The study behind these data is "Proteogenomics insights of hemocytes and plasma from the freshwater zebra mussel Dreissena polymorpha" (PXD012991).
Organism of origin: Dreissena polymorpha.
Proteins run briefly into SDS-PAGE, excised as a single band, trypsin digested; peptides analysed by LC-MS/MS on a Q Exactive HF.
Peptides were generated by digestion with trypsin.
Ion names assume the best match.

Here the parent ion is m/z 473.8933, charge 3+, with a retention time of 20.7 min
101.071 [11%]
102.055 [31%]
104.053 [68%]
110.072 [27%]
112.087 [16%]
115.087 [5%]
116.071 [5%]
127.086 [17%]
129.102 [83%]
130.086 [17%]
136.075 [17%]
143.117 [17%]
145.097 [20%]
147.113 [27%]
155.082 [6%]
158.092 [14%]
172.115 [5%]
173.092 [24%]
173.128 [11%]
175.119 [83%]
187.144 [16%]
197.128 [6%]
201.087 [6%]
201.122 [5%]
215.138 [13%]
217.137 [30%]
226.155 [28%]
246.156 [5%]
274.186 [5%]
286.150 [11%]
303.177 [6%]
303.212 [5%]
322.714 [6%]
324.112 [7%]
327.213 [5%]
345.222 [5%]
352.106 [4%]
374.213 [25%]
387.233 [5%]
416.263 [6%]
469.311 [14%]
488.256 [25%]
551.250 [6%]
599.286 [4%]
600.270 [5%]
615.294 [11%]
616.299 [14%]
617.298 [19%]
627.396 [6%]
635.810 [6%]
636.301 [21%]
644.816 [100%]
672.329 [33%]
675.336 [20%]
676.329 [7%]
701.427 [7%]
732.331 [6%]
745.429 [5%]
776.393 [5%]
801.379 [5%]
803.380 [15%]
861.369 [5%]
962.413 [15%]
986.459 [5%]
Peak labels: 101.071: immonium Q; 102.055: immonium E; 104.053: immonium M; 112.087: immonium R-NH3; 158.092: y1-NH3; 175.119: y1; 286.150: y2-NH3; 303.177: y2; 327.213: GLR internal; 374.213: y3; 488.256: y4; 551.250: y9-NH3(2+); 599.286: y5-H2O; 600.270: y5-NH3; 616.299: y10(2+); 617.298: y5; 635.810: y11-H2O(2+); 636.301: y11-NH3(2+); 644.816: y11(2+); 732.331: y6; 803.380: b7; 861.369: y7; 962.413: y8
Proposed sequence: MGLRTEDENAQR 99%
Modified residues: none
Formula: C55H94N20O22S
Calculated monoisotopic mass: 1418.6572 Da
Precursor error: +0.6 ppm
Cleavages seen: 10 of 11
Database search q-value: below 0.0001
Protein match: Staphylococcal nuclease domain-containing protein 1 (DPMN_051193, A0A9D4CJC2)
Protein positions: 130-141
Observed mass: 1418.658 Da